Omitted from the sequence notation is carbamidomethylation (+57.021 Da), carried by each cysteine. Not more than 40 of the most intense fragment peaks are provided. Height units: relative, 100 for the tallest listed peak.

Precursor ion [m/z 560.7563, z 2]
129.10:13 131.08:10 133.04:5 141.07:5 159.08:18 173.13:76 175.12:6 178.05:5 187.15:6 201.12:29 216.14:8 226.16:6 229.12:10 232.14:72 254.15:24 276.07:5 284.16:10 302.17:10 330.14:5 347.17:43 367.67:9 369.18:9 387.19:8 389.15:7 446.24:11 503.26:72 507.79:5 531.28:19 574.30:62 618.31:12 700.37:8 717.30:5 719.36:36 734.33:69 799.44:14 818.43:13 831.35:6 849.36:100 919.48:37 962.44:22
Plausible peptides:
- GTLDCAGVN(+0.98)GR - 99%
Modifications: deamidation on N9; Elemental formula: C43H73N15O18S; Theoretical neutral mass: 1119.4979 Da; Mass error: +0.2 ppm; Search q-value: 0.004; Protein match: Small ribosomal subunit protein uS12 (rpsL, Q1Q143); Position in protein: 100-110; Neutral mass: 1119.498 Da; Residues whose order the peaks leave open: G1-T2
What each peak is:
- a2, 131.08
- immonium C(cam), 133.04
- b2-H2O, 141.07
- b2, 159.08
- y1, 175.12
- int LD-CO, 201.12
- int LD, 229.12
- y2, 232.14
- b3-H2O, 254.15
- int DC, 276.07
- y3-NH3, 330.14
- y3, 347.17
- y7++, 367.67
- b4-H2O, 369.18
- b4, 387.19
- int LDC, 389.15
- y4, 446.24
- y5, 503.26
- y6, 574.30
- y7-NH3, 717.30
- y7, 734.33
- y8-H2O, 831.35
- y8, 849.36
- y9, 962.44

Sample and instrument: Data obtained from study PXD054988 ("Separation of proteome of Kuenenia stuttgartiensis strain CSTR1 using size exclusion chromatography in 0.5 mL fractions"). Taxon: Candidatus Kuenenia stuttgartensis. Sample conditions: run type: fraction series; strain: CSTR1; material: cell extract; extract: size exclusion fraction F3 (0.5 mL); fraction: F3. Proteolytic enzyme: trypsin. Note that the data were acquired on Orbitrap Fusion with HCD fragmentation.